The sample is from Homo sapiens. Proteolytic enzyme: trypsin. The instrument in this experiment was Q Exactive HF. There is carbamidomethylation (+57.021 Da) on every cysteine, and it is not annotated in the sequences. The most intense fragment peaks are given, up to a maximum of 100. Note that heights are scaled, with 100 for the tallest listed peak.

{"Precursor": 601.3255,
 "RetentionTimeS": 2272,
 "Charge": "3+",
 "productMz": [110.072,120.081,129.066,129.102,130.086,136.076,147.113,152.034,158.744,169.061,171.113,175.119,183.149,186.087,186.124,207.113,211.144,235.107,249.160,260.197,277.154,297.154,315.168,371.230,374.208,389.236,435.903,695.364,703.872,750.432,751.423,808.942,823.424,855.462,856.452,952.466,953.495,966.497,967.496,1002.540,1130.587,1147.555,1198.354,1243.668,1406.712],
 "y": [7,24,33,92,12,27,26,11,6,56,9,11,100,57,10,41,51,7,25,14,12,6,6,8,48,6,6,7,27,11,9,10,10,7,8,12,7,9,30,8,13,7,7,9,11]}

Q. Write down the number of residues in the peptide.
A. It has 15 residues.

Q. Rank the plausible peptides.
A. GQPIYIQFSNHKELK - 99%

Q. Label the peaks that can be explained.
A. y1 at 147.113, y2 at 260.197, y3 at 389.236, y7 at 855.462, y8 at 1002.540, y9 at 1130.587, y10 at 1243.668, y11^2+ at 703.872, y13^2+ at 808.942, b2 at 186.087, y1-H2O at 129.102, y1-NH3 at 130.086, y3-H2O at 371.230, y6-H2O at 750.432, y6-NH3 at 751.423, y11-NH3^2+ at 695.364, b2-NH3 at 169.061, internal PIY at 374.208, H immonium at 110.072, F immonium at 120.081, Y immonium at 136.076

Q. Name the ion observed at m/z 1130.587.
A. Peak at m/z 1130.587, assigned y9: the last 9 residues (QFSNHKELK), charge 1+.

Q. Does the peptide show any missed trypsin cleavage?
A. The sequence shows 1: after K12.